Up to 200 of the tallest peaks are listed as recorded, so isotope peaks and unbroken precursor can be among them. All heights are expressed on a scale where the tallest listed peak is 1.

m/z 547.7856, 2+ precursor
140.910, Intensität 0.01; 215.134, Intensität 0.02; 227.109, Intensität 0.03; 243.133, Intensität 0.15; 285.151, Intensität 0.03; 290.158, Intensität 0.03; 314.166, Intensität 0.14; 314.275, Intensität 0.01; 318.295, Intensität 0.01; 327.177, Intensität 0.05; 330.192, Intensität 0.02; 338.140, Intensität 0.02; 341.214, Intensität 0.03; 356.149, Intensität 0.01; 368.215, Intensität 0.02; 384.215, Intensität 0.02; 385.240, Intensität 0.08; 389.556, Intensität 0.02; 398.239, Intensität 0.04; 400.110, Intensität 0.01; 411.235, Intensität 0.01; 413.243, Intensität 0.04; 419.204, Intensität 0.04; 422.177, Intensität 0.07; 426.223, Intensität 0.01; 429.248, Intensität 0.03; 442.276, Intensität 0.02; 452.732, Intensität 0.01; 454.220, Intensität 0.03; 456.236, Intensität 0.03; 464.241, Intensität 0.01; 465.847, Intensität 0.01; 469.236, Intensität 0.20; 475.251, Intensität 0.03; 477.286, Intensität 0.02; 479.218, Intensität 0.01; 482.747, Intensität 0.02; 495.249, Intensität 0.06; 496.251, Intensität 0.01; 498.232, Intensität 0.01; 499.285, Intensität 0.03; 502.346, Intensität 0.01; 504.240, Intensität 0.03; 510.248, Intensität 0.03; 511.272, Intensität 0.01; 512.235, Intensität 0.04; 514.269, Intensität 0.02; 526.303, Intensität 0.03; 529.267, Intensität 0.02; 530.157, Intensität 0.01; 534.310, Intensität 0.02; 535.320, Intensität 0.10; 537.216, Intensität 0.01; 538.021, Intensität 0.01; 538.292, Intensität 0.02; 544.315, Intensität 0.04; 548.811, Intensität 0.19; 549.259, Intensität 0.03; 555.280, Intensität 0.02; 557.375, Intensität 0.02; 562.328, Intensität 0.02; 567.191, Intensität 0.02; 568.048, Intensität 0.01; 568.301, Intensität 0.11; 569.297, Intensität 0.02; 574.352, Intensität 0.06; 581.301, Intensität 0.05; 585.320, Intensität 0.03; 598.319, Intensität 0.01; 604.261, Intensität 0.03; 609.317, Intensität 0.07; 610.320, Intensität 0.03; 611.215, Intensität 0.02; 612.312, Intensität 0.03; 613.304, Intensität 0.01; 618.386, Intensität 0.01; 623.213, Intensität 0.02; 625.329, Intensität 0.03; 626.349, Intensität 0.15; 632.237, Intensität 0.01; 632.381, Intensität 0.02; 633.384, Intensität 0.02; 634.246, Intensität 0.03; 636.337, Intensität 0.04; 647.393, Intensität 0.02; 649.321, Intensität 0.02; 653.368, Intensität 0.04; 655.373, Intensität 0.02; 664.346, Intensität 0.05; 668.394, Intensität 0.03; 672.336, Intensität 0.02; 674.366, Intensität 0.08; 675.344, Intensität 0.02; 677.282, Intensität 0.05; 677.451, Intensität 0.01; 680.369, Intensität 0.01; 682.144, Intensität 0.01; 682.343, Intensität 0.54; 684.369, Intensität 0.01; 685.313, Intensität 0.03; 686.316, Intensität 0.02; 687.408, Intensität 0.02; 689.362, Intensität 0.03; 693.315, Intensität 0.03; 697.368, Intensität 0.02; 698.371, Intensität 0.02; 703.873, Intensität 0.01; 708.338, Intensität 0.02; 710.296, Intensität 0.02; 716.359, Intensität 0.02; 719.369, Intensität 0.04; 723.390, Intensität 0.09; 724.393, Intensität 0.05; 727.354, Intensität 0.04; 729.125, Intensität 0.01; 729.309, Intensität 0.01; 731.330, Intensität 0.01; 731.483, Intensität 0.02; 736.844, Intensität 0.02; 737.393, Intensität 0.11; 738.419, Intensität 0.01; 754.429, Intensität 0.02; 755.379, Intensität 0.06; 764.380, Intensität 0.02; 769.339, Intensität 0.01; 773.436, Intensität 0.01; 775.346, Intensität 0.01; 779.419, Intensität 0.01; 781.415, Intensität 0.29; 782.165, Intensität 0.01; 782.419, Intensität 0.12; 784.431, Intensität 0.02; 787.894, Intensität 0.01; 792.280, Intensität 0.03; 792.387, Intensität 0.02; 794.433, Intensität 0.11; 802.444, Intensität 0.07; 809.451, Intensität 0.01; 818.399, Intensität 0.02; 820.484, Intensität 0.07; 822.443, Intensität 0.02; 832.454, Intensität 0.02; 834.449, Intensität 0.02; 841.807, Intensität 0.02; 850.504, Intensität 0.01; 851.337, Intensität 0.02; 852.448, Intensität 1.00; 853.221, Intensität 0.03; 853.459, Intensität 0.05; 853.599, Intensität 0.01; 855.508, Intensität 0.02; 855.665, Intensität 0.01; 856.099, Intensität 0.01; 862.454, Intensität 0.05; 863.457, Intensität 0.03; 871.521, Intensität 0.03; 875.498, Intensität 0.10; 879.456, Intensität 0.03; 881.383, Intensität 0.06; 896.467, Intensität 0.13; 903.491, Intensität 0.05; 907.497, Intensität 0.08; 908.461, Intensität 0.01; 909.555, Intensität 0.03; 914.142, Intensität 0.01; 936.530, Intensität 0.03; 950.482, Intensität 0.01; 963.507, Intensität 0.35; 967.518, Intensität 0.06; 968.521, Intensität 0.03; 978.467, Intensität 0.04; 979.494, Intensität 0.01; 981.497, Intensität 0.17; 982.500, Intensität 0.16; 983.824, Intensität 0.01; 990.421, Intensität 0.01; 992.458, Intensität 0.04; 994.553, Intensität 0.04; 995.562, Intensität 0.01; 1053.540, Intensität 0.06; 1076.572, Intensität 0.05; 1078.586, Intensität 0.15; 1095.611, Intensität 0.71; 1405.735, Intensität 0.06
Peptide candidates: {"LEAVNVIEAH": "99%"}
Modifications: none; Chemical formula: C48H79N13O16; Calculated mass: 1093.5768 Da; Error: -18.4 ppm; Explained intensity: 42%; Bonds covered: 8 of 9; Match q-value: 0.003; Source protein: Autophagy-related protein 18 (PDIGIT_LOCUS1948, A0A9W4U682); Taxon: Periconia digitata; Peptide ends: one end was not made by the enzyme
Annotation: 215.134 is a2, 227.109 is y2, 243.133 is b2, 285.151 is internal AVN, 314.166 is b3, 338.140 is y3-H2O, 356.149 is y3, 385.240 is a4, 413.243 is b4, 469.236 is y4, 510.248 is b5-NH3, 568.301 is y5, 609.317 is b6-NH3, 610.320 is b6-NH3 isotope, 626.349 is b6, 664.346 is y6-H2O, 682.343 is y6, 764.380 is y7-NH3, 781.415 is y7, 782.419 is y7 isotope, 834.449 is y8-H2O, 852.448 is y8, 853.459 is y8 isotope, 963.507 is y9-H2O, 981.497 is y9, 982.500 is y9 isotope

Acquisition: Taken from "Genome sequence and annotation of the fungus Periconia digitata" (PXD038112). The sample originates from Periconia digitata. Experimental condition: strain: Y3 (CNCM I-4278); material: mycelium. Peptides were generated by digestion with trypsin. Analysis was carried out on timsTOF Pro.